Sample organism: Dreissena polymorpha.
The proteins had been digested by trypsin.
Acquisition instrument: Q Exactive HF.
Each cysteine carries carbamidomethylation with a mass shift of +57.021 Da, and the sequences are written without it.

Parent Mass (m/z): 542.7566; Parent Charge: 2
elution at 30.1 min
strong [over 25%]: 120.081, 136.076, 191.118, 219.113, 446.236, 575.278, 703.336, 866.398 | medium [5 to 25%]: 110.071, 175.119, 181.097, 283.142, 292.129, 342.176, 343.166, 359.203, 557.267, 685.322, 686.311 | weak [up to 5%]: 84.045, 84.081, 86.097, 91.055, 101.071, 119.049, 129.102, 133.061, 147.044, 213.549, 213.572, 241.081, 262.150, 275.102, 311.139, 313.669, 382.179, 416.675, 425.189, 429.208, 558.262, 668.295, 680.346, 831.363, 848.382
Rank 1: AFYQESPSR
Confidence: 0.99
Mods: none
Elemental formula: C48H69N13O16
Calculated monoisotopic mass: 1083.4985 Da
Mass error: +0.1 ppm
Explained intensity: 90%
Cleavages seen: 7 of 8
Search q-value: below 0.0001
Source protein: Transglutaminase-like domain-containing protein (DPMN_165243, A0A9D4EVQ6)
Protein positions: 475-483
Organism: Dreissena polymorpha
Stretches of unproven order: A1-F2
Fragment annotation: 84.045 is immonium E-H2O; 101.071 is immonium Q; 120.081 is immonium F; 136.076 is immonium Y; 175.119 is y1; 191.118 is a2; 219.113 is b2; 262.150 is y2; 283.142 is internal-FY-CO; 292.129 is internal-YQ; 311.139 is internal-FY; 342.176 is y3-NH3; 343.166 is y6-H2O^2+; 359.203 is y3; 382.179 is b3; 425.189 is y7-NH3^2+; 429.208 is y4-NH3; 446.236 is y4; 557.267 is y5-H2O; 575.278 is y5; 685.322 is y6-H2O; 686.311 is y6-NH3; 703.336 is y6; 848.382 is y7-H2O; 866.398 is y7